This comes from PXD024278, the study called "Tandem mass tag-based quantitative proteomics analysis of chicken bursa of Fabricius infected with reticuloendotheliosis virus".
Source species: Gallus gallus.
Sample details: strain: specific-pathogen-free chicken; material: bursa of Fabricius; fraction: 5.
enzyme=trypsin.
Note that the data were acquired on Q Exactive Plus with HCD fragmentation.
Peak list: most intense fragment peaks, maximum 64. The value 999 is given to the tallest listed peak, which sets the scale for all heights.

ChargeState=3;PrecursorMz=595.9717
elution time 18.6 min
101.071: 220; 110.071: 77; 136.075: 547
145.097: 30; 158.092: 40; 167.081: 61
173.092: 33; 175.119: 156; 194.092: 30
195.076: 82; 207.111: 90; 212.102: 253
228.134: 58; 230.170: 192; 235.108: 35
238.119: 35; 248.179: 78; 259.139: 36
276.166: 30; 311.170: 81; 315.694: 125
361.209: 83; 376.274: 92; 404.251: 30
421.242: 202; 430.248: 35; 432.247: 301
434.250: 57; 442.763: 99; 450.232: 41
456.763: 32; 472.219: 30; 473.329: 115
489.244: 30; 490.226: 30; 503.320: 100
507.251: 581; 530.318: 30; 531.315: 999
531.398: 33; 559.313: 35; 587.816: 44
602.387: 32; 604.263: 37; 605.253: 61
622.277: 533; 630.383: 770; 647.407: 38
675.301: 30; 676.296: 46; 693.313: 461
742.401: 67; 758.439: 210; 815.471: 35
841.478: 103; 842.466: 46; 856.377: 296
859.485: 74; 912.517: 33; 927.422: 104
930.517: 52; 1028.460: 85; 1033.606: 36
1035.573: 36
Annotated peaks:
imm Q	101.071
imm Y	136.075
int TA-CO	145.097
y1-NH3	158.092
int TA	173.092
y1	175.119
int AY-CO	207.111
int VQ	228.134
intact tag	230.170
int AY	235.108
y2-NH3	259.139
y2	276.166
b1	361.209
a2	404.251
b2	432.247
y4	450.232
y5-H2O	489.244
y5-NH3	490.226
a3	503.320
y5	507.251
b3	531.315
a4	602.387
y6-H2O	604.263
y6-NH3	605.253
y6	622.277
b4	630.383
y7-H2O	675.301
y7	693.313
b5	758.439
b6-H2O	841.478
b6-NH3	842.466
y8	856.377
b6	859.485
b7-H2O	912.517
y9	927.422
b7	930.517
y10	1028.460
Top candidate: [+229.1629]-MAVVQTAYAN[+0.9840]GSSTR
Est. probability: 99%
Modified residues: a TMT 6/10/11-plex tag on the N-terminus and deamidation on N10
Formula: C72[13C]4H125N20[15N]O26S
Theoretical neutral mass: 1784.8930 Da
Mass error: +0.2 ppm
Taxon: Gallus gallus
Precursor neutral mass: 1784.893 Da